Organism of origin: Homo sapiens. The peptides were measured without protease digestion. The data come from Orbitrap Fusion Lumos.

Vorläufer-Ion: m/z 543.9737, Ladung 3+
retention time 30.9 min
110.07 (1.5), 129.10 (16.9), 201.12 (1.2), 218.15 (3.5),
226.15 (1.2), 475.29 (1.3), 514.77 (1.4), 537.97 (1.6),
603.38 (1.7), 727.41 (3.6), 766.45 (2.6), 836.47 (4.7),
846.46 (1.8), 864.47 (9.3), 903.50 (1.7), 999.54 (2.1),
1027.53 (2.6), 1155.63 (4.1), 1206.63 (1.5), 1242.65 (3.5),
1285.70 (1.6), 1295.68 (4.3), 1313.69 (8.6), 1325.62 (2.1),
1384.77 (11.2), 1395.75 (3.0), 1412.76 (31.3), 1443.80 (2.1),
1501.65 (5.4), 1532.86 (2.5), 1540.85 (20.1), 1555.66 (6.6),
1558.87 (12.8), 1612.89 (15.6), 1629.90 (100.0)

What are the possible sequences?
  PSARTLTHYKSAVKA	99%

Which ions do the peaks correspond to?
218.15 → y2
475.29 → y5
603.38 → y6
766.45 → y7
903.50 → y8
1532.86 → y14
727.41 → b7
864.47 → b8
1027.53 → b9
1155.63 → b10
1242.65 → b11
1313.69 → b12
1412.76 → b13
1540.85 → b14
201.12 → y2-NH3
846.46 → b8-H2O
1295.68 → b12-H2O
836.47 → a8
999.54 → a9
1285.70 → a12
1384.77 → a13
537.97 → p-H2O+++
1629.90 → p
110.07 → immonium H

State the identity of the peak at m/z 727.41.
That's b7 at m/z 727.41, in other words the first 7 residues (PSARTLT), charge 1+.